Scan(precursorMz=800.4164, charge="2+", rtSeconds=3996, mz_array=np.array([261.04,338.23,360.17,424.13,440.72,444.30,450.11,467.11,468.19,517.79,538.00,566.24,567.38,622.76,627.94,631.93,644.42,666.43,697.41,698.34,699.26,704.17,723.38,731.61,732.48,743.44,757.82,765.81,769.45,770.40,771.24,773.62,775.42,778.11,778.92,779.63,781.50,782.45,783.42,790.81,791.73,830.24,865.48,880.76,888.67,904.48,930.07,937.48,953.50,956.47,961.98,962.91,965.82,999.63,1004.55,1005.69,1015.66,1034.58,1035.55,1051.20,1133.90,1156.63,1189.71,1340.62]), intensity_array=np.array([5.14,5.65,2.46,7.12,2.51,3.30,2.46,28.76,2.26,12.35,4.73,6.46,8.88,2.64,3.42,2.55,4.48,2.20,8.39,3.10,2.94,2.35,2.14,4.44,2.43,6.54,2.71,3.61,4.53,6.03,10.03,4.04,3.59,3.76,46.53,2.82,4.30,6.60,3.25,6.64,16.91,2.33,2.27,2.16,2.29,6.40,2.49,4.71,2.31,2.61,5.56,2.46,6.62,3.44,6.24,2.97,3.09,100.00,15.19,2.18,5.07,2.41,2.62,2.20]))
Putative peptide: [Carbamyl]-YMEVPGHVAEAIIK, fairly confident, 85%
Precursor error: +3.5 ppm
Matched intensity: 52%
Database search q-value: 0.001
Protein match: Elongation factor G (fusA, A0A1E7YXP9)
Position in protein: 682-695
Order taken from the database: A9-E10, A11-I12, I13-K14
Annotation: 338.23: b2 | 440.72: y8(2+) | 444.30: y4 | 467.11: b3 | 468.19: b3 13C | 517.79: y10(2+) | 566.24: b4 | 567.38: y11(2+) | 631.93: y12(2+) | 644.42: y6 | 697.41: y13(2+) | 743.44: y7 | 791.73: p-18(2+) | 937.48: y9 | 956.47: b8 | 1034.58: y10 | 1035.55: y10 13C | 1156.63: b10 | 1340.62: b12

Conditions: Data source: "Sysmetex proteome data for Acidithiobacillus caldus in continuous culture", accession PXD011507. The specimen is from Acidithiobacillus caldus. Reference proteome of the acidophilic sulfur-oxidising bacterium Acidithiobacillus caldus grown axenically in continuous culture, part of a biomining project studying planktonic and biofilm cells of single and mixed acidophile cultures on chalcopyrite. Conditions of this sample: strain: DSM 8584; genome: GCF_000175575.2; setting: axenic continuous culture, 38 °C; medium: Mackintosh basal salt medium with 5 mM potassium tetrathionate, pH 2.0. For digestion, trypsin was used. The fragmentation method was CID, and the measurements were made on LTQ Orbitrap Elite. MS2 resolution: low (0.5 m/z tolerance).